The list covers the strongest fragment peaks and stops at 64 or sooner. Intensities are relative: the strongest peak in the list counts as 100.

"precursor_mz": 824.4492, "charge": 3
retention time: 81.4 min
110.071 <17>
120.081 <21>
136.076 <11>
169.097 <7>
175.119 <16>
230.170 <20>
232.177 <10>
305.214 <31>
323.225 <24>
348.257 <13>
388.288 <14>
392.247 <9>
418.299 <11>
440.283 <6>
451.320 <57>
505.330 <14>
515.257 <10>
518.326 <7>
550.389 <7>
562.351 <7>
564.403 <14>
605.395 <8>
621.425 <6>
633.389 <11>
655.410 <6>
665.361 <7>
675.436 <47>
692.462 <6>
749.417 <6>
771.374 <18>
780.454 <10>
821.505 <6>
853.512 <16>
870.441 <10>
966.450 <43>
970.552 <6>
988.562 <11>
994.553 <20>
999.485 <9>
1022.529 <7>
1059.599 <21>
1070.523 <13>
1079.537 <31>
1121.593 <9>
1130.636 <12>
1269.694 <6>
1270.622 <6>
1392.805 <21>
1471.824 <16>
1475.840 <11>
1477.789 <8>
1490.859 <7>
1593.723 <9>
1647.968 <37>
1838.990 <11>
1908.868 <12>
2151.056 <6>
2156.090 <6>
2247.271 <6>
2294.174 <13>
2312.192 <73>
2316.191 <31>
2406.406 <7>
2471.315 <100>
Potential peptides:
* (tmtpro)-TVC(cam)GEDLPPLTYEQLK(tmtpro), 99%
Elemental formula: C98[13C]14H181N21[15N]4O34S | Monoisotopic mass: 2470.3275 Da | Precursor error: -0.7 ppm | Explained intensity: 27% | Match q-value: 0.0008 | Order not fixed by the main ion series: T1-V2, G4-D6, P8-Y12
Fragment assignments: y1+ 451.320, y2+ 564.403, y3+ 692.462, y4+ 821.505, y9+ 1392.805, b2+ 505.330, b3+ 665.361, b6+ 966.450, b7+ 1079.537, y3-NH3+ 675.436, immonium Y 136.076, intact tag 305.214

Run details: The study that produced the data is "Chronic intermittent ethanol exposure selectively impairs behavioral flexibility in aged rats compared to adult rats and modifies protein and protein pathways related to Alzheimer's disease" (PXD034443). organism=Rattus norvegicus. Experimental condition: material: hippocampus; time: aged (70 weeks old at start); tmt mix: ethanol gavage and water gavage rats; fraction: 23. Protein digestion was performed with trypsin. Which instrument? Q Exactive HF.